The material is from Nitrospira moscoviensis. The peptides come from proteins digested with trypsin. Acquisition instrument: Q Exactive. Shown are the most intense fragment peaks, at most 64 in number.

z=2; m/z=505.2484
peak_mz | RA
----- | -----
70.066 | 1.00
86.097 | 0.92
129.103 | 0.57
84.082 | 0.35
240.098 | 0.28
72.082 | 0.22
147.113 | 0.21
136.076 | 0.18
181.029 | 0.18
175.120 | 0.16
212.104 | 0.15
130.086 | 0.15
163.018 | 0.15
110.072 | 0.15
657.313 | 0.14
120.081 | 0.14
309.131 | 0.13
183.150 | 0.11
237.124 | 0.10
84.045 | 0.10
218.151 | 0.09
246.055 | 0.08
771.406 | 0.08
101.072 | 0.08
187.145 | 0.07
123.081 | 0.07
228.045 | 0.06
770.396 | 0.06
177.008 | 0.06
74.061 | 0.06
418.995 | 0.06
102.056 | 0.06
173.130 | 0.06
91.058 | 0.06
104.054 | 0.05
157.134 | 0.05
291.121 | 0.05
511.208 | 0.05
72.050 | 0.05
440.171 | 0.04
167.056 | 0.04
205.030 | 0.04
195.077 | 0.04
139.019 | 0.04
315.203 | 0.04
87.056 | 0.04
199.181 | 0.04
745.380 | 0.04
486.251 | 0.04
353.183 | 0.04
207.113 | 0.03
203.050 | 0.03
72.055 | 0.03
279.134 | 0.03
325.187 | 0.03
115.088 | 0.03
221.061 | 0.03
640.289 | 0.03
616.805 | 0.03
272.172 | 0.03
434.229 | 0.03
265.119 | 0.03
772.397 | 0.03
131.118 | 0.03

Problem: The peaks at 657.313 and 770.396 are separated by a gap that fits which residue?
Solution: Spacing 113.083 -> leucine or isoleucine (L/I), residue mass 113.084.

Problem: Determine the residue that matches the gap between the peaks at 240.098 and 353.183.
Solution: A gap of 113.085 fits leucine or isoleucine (L/I), residue mass 113.084.

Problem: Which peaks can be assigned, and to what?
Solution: 147.113 is y1; 218.151 is y2; 486.251 is y4; 657.313 is y6; 770.396 is y7; 434.229 is y8 2+; 240.098 is b2; 353.183 is b3; 129.103 is y1-H2O; 130.086 is y1-NH3; 640.289 is y6-NH3; 212.104 is a2; 325.187 is a3; 309.131 is GNH internal; 440.171 is GNHM internal; 70.066 is imm. P; 84.082 is imm. K-NH3; 86.097 is imm. L/I; 87.056 is imm. N; 104.054 is imm. M; 110.072 is imm. H

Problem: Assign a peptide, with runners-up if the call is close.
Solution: (+27.99)-NPLGNHMAK
ID confidence: strong

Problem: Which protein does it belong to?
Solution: Large ribosomal subunit protein uL13 (rplM, A0A0K2GC42), residues 112 to 120.

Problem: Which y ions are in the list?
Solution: y1, y2, y4, y6, y7 and y8.

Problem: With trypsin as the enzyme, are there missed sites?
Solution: No missed cleavages.